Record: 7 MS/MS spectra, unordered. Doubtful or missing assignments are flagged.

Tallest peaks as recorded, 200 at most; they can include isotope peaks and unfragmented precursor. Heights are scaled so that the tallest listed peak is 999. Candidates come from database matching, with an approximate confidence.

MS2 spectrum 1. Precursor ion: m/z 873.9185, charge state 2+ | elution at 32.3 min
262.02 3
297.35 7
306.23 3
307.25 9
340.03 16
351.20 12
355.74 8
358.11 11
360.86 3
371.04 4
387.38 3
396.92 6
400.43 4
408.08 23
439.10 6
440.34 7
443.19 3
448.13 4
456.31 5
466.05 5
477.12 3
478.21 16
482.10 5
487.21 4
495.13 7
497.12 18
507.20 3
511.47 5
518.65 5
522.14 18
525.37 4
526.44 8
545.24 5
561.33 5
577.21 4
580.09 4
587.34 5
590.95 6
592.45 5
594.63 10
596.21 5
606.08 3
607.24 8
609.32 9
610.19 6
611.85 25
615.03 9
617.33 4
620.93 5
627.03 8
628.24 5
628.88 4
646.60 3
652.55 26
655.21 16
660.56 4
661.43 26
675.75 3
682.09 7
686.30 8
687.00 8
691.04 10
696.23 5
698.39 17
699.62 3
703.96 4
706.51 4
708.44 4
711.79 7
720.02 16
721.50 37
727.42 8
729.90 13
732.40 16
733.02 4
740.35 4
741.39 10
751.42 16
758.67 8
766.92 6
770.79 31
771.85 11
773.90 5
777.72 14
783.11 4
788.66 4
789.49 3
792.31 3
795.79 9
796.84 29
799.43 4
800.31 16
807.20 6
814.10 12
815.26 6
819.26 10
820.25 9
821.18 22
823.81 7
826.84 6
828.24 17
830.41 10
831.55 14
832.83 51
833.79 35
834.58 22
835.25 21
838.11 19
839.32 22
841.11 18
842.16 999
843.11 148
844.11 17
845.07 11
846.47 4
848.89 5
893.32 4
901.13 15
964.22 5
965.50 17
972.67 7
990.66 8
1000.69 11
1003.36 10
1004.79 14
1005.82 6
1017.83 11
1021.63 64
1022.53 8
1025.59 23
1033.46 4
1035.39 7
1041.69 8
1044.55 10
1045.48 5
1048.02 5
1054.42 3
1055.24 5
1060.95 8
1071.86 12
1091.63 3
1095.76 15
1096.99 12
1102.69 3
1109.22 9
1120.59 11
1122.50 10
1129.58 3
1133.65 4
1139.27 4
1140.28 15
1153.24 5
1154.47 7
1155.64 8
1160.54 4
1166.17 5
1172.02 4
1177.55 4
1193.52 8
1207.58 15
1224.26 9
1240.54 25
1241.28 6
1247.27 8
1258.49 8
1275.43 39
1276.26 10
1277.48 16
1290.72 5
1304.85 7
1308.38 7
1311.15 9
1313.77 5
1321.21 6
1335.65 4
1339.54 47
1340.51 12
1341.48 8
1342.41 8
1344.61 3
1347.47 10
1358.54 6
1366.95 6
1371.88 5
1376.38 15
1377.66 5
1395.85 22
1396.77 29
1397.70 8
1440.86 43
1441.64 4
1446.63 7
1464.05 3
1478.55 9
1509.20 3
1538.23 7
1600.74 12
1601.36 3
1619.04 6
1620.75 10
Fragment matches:
m/z 408.08: y3 +TC(+57.02)K
m/z 1021.63: y9
m/z 1395.85: y13
m/z 1240.54: b11
m/z 1339.54: b12 +V
m/z 1440.86: b13 +T
m/z 1022.53: y9 13C
m/z 1340.51: b12 13C
Hits:
1) (+57.02)-FM(+15.99)STSVGDRVSVTC(+57.02)K [35%]
2) other [65%]
Neutral mass: 1745.822 Da

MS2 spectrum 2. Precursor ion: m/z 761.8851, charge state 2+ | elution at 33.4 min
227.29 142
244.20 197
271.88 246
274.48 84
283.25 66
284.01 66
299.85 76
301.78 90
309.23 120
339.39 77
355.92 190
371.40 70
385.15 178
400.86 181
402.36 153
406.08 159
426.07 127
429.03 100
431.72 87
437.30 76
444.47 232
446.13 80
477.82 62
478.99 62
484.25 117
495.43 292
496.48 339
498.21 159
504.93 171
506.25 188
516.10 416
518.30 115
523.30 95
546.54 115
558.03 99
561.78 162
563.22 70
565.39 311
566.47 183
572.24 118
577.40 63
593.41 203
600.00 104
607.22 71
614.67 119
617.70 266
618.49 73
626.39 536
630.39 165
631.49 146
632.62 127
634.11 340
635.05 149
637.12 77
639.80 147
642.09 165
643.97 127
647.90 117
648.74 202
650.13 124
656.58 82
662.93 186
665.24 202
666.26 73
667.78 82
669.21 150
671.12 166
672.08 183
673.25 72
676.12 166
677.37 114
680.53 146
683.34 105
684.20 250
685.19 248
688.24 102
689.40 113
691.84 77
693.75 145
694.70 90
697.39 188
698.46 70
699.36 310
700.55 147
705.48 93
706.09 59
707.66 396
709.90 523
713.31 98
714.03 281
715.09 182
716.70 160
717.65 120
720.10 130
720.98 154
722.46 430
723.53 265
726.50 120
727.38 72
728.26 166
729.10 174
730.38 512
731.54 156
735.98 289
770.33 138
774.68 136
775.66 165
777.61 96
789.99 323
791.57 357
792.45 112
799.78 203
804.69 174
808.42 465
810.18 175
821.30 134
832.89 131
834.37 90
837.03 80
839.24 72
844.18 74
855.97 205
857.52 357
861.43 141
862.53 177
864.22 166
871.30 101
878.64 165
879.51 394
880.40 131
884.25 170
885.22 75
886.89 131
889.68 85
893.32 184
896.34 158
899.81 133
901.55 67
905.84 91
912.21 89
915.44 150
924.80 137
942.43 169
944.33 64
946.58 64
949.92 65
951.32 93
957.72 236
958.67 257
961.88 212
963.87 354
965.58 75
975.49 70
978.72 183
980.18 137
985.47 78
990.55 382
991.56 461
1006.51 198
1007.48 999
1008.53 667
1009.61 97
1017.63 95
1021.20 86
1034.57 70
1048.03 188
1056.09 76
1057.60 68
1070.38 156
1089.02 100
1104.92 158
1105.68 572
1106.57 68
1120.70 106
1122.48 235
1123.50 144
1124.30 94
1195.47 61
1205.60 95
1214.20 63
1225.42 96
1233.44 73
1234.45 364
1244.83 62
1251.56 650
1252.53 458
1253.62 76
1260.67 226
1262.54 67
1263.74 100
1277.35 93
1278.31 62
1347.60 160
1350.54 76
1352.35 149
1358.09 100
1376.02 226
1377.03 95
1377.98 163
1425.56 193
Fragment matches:
m/z 402.36: y3 +RVK
m/z 565.39: y4 +Y
m/z 808.42: y6 +NE
m/z 879.51: y7 +A
m/z 1007.48: y8 +Q
m/z 1122.48: y9 +D
m/z 1251.56: y10 +E
m/z 626.39: y10(2+)
m/z 516.10: b4
m/z 677.37: y5-17
m/z 861.43: y7-18
m/z 1347.60: y11-17
m/z 498.21: b4-18
m/z 244.20: a2
m/z 880.40: y7 13C
m/z 1008.53: y8 13C
m/z 1123.50: y9 13C
m/z 1252.53: y10 13C
Hits:
1) (+57.02)-TLEDQANEYRVK [50%]
2) other [50%]
Neutral mass: 1521.756 Da

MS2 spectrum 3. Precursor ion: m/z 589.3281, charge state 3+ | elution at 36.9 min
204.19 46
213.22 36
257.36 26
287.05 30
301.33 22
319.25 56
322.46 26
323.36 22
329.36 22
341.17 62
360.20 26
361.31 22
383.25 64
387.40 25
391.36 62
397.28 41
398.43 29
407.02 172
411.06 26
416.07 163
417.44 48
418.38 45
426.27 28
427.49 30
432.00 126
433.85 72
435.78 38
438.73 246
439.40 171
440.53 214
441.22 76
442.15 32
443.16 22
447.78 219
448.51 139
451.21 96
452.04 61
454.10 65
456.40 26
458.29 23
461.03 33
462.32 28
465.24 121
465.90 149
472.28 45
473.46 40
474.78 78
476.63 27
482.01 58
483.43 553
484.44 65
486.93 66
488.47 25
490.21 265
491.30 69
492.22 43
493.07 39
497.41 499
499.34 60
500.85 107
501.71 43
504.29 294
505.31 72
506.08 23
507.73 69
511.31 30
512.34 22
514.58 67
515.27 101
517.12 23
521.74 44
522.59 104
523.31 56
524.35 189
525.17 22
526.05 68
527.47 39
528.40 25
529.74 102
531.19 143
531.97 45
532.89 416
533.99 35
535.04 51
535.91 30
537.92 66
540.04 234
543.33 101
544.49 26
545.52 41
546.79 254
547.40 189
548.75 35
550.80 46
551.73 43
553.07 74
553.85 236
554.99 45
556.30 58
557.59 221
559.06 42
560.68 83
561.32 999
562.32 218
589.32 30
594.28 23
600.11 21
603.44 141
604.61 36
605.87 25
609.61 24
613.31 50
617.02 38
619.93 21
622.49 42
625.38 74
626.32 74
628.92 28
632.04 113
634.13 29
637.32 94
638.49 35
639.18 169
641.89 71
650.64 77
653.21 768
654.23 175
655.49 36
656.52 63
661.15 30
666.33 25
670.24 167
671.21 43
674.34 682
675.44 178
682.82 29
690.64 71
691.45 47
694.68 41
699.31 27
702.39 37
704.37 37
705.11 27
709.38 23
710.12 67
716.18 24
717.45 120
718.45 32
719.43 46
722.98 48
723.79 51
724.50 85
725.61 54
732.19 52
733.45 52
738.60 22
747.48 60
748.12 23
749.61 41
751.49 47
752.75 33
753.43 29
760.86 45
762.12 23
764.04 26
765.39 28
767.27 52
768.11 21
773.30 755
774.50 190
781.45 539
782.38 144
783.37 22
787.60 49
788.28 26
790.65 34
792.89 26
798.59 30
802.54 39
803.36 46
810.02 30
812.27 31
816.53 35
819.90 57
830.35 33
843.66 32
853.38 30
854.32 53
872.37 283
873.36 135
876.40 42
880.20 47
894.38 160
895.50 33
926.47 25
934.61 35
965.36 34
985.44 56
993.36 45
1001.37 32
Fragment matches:
m/z 360.20: y4
m/z 504.29: y6 +SG
m/z 561.32: y7 +G
m/z 674.34: y8 +L
m/z 872.37: y10 +VV
m/z 557.59: y12(2+) +KL
m/z 639.18: y13(2+) +Y
m/z 781.45: y15(2+) +RE
m/z 490.21: b3 +(+57.02)-M(+15.99)RE
m/z 653.21: b4 +Y
m/z 894.38: b6 +KL
m/z 447.78: b6(2+)
m/z 497.41: b7(2+) +V
m/z 546.79: b8(2+) +V
m/z 603.44: b9(2+) +L
m/z 632.04: b10(2+) +G
m/z 491.30: b3 13C
m/z 505.31: y6 13C
m/z 562.32: y7 13C
m/z 654.23: b4 13C
m/z 873.36: y10 13C
m/z 895.50: b6 13C
Hits:
1) (+57.02)-M(+15.99)REYKLVVLGSGGVGK [35%]
2) (+57.02)-M(+15.99)REYKLVVIGSGGVGK [35%]
3) other [30%]
Mass alone cannot separate the I and L versions.
Neutral mass: 1764.962 Da

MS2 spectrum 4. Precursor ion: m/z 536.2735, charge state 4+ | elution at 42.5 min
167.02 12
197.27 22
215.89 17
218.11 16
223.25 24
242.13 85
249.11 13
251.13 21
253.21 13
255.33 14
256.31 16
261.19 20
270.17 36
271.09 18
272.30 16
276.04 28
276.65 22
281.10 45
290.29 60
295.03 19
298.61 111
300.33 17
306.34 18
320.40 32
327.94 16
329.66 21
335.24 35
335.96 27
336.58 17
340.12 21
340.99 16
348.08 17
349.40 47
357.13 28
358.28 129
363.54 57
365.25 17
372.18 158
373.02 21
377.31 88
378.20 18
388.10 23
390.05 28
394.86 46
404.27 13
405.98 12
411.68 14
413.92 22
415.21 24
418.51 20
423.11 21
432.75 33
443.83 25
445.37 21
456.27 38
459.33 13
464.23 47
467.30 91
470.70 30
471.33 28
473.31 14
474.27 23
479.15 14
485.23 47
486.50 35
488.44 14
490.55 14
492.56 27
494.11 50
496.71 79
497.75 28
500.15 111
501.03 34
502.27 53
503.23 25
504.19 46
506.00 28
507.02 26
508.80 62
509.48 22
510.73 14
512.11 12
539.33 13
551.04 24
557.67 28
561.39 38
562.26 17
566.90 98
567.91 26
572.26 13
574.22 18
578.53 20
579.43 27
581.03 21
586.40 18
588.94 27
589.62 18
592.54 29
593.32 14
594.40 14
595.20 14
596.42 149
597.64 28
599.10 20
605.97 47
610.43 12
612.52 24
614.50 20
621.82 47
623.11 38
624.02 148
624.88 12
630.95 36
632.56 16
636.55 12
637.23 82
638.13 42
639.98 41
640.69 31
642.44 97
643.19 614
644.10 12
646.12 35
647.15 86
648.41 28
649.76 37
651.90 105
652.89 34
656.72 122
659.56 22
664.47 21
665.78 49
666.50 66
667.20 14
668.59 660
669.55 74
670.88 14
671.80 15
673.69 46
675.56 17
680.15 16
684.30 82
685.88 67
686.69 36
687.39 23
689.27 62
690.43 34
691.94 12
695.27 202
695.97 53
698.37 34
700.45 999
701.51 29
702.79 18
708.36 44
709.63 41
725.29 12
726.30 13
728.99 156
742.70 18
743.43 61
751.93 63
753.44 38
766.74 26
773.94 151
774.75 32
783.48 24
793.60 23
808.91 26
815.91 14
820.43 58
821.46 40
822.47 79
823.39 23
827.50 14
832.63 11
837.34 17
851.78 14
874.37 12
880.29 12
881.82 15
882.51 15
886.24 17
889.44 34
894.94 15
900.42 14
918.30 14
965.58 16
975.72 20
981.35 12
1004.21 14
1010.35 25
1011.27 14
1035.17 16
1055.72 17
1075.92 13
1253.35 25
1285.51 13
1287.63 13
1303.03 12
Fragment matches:
m/z 753.44: y6
m/z 377.31: y6(2+)
m/z 651.90: y10(2+)
m/z 700.45: y11(2+) +P
m/z 467.30: y11(3+)
m/z 773.94: y12(2+) +F
m/z 624.02: y15(3+) +GEH
m/z 596.42: b5
m/z 298.61: b5(2+)
m/z 372.18: b6(2+) +F
m/z 566.90: b9(2+) +PYE
m/z 695.27: b11(2+) +QE
m/z 642.44: b15(3+)
m/z 643.19: y10-18(2+) or y10-17(2+)
Hits:
1) (+57.02)-SKGEHFPYEQEIKFFAK [70%]
2) SKGEH(+57.02)FPYEQEIKFFAK [15%]
3) other [15%]
These differ only in where the modification sits.
Neutral mass: 2141.065 Da

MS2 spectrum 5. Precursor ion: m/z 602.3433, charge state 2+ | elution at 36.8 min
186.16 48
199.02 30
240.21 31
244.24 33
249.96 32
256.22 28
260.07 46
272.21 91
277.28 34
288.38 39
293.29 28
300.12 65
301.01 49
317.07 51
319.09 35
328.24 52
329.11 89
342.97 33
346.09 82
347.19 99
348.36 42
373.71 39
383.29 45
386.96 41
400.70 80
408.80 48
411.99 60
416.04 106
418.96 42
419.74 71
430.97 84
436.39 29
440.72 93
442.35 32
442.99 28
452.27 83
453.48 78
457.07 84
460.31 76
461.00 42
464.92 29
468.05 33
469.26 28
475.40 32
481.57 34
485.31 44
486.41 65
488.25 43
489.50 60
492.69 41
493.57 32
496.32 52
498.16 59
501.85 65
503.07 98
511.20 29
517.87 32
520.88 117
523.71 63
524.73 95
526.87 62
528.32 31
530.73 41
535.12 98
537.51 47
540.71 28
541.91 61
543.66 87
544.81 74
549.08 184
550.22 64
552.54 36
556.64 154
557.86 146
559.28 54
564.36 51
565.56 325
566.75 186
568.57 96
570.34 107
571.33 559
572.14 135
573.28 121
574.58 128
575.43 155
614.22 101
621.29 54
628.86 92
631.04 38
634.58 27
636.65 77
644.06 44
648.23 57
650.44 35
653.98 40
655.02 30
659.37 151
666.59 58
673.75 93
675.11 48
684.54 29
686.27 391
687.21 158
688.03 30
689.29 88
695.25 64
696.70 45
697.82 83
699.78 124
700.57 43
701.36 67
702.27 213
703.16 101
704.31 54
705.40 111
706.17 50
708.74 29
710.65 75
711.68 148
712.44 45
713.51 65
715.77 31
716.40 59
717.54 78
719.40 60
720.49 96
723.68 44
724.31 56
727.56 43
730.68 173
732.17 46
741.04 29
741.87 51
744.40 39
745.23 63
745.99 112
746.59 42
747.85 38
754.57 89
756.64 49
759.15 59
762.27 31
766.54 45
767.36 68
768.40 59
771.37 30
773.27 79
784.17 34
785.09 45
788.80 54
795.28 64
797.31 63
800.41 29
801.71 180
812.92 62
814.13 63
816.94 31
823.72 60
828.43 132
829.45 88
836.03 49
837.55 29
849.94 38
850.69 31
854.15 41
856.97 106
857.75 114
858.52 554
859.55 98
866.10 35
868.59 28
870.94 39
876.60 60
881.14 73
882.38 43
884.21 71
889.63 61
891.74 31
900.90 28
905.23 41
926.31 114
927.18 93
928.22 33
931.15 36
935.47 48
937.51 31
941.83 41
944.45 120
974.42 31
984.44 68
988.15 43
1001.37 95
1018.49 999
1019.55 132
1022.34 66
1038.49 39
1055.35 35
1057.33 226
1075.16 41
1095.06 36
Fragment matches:
m/z 260.07: y2 +LK
m/z 347.19: y3 +S
m/z 460.31: y4 +I
m/z 702.27: y6 +EI
m/z 858.52: y8 +GV
m/z 1018.49: y9 +C(+57.02)
m/z 186.16: b1 +(+57.02)-K
m/z 346.09: b2 +C(+57.02)
m/z 744.40: b6
m/z 944.45: b8 +IS
m/z 1057.33: b9 +L
m/z 614.22: b5-17
m/z 329.11: b2-17 or y3-18
m/z 703.16: y6 13C
m/z 859.55: y8 13C
m/z 1019.55: y9 13C
Hits:
1) (+57.02)-KC(+57.02)GVEIISLK [85%]
2) K(+57.02)C(+57.02)GVEIISLK [5%]
These differ only in where the modification sits.
Theoretical neutral mass: 1202.6693 Da | Mass error: +2.3 ppm | Neutral mass: 1202.672 Da

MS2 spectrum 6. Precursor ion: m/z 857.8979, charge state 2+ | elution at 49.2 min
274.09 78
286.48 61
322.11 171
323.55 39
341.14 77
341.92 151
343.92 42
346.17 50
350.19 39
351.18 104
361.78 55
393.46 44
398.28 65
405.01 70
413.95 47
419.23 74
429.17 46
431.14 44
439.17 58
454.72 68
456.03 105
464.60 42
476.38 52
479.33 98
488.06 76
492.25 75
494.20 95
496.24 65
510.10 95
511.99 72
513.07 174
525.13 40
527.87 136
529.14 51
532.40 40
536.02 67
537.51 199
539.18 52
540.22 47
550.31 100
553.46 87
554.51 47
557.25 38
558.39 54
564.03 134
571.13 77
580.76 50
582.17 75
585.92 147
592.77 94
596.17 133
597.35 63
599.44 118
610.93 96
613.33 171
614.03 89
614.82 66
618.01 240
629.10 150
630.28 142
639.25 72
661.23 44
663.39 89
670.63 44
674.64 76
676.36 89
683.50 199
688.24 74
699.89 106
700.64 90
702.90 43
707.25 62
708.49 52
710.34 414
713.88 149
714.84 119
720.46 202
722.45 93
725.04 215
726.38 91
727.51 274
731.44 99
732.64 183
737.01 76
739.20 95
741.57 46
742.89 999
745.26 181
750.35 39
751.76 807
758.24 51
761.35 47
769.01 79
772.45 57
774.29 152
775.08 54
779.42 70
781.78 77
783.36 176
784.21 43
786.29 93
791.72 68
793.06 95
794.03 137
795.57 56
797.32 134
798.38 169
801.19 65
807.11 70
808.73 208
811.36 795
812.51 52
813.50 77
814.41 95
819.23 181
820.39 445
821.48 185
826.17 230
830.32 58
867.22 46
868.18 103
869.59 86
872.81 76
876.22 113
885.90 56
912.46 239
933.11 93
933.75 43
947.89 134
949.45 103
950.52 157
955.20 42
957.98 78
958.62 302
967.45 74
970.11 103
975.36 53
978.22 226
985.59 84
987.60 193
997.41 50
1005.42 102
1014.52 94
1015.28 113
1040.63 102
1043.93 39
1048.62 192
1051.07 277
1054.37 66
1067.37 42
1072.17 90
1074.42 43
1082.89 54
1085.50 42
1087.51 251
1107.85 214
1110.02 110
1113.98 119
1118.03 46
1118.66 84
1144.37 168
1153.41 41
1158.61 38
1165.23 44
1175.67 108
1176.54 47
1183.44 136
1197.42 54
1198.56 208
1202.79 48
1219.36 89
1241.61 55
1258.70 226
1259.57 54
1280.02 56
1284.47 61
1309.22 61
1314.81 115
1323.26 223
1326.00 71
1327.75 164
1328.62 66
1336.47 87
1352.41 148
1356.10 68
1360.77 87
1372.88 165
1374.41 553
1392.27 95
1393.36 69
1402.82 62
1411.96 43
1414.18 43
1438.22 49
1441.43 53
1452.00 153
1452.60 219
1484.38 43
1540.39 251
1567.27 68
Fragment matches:
m/z 322.11: y2 +FR
m/z 550.31: y4 +DL
m/z 710.34: y5 +C(+57.02)
m/z 811.36: y6 +T
m/z 958.62: y7 +F
m/z 1144.37: y8 +E(+57.02)
m/z 1374.41: y10 +DD
m/z 751.76: y11(2+) +Q
m/z 341.14: b3 +VLQ
m/z 456.03: b4 +D
m/z 571.13: b5 +D
m/z 1005.42: b8 +E(+57.02)FT
m/z 1241.61: y9-18
m/z 742.89: y11-18(2+)
m/z 439.17: b4-17
m/z 812.51: y6 13C
Hits:
1) VLQDDE(+57.02)FTC(+57.02)DLFR [35%]
2) VLQDD(+57.02)EFTC(+57.02)DLFR [25%]
3) VLQD(+57.02)DEFTC(+57.02)DLFR [15%]
4) other [25%]
These differ only in where the modification sits.
Neutral mass: 1713.781 Da

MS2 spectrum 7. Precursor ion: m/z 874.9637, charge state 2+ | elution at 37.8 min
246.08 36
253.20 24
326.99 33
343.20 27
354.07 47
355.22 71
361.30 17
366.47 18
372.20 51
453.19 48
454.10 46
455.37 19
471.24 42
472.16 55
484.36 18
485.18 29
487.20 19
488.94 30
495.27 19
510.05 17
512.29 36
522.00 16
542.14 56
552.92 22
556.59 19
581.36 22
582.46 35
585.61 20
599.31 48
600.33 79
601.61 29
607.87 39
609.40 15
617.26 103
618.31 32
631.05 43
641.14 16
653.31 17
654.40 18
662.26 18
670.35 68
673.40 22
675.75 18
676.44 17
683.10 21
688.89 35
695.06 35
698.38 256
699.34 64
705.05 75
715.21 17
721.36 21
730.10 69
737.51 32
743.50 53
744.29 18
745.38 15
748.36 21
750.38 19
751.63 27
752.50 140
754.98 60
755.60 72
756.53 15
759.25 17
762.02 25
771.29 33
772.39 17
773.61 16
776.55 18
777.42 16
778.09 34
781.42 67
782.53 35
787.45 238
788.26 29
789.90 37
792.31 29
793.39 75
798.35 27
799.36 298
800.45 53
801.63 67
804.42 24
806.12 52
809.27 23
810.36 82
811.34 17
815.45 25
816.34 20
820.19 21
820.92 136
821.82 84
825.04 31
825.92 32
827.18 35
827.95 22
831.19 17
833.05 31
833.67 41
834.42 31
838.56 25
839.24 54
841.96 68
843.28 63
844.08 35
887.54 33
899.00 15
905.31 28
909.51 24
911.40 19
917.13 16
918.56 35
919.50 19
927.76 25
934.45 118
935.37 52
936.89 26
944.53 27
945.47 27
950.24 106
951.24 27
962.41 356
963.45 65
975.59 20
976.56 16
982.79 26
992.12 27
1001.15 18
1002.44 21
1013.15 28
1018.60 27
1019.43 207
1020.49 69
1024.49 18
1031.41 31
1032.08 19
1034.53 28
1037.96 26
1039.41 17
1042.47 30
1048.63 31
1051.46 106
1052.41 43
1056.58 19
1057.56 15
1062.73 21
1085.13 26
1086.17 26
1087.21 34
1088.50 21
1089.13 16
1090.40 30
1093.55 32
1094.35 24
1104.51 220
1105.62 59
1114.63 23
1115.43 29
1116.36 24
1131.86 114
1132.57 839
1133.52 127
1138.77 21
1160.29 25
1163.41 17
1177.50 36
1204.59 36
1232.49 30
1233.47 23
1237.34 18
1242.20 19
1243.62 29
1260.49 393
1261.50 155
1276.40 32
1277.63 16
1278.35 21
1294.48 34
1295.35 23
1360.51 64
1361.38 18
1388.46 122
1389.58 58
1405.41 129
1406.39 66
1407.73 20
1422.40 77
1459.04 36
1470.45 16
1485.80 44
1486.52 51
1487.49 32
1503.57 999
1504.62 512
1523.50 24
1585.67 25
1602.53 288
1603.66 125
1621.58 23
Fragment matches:
m/z 246.08: y2 +VK
m/z 617.26: y5 +QQD
m/z 787.45: y7 +GI
m/z 950.24: y8 +Y
m/z 1051.46: y9 +T
m/z 1294.48: y11 +GW
m/z 512.29: b4
m/z 698.38: b5 +W
m/z 799.36: b6 +T
m/z 962.41: b7 +Y
m/z 1019.43: b8 +G
m/z 1132.57: b9 +I
m/z 1260.49: b10 +Q
m/z 1388.46: b11 +Q
m/z 1503.57: b12 +D
m/z 752.50: b12(2+)
m/z 1602.53: b13 +V
m/z 945.47: b7-17
m/z 1002.44: b8-17
m/z 1243.62: b10-17
m/z 1585.67: b13-17
m/z 670.35: a5
m/z 934.45: a7
m/z 1104.51: a9
m/z 618.31: y5 13C
m/z 699.34: b5 13C
m/z 788.26: y7 13C
m/z 800.45: b6 13C
m/z 951.24: y8 13C
m/z 963.45: b7 13C
m/z 1020.49: b8 13C
m/z 1052.41: y9 13C
m/z 1133.52: b9 13C
m/z 1261.50: b10 13C
m/z 1295.35: y11 13C
m/z 1389.58: b11 13C
m/z 1504.62: b12 13C
m/z 1603.66: b13 13C
Hits:
1) (+57.02)-IRQGWTYGIQQDVK [90%]
Theoretical neutral mass: 1747.9006 Da | Mass error: +7.0 ppm | Neutral mass: 1747.913 Da

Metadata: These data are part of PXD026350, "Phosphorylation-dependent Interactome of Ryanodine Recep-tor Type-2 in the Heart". Species: Mus musculus. The study maps proteins that bind the cardiac ryanodine receptor RyR2 in mouse ventricles and asks how phosphorylation at serine 2814 changes these interactions. Wild-type ventricular lysates were pulled down with anti-RyR2 antibody, IgG isotype control or beads only. Parallel anti-RyR2 pull-downs were done from wild-type, S2814A (non-phosphorylatable) and S2814D (phosphomimetic) knock-in mice. Sample conditions: material: heart ventricle lysate. Proteolysis was carried out with trypsin. Instrument: LTQ Orbitrap Discovery, CID. Fragments were measured at unit resolution, so match them within 0.5 m/z.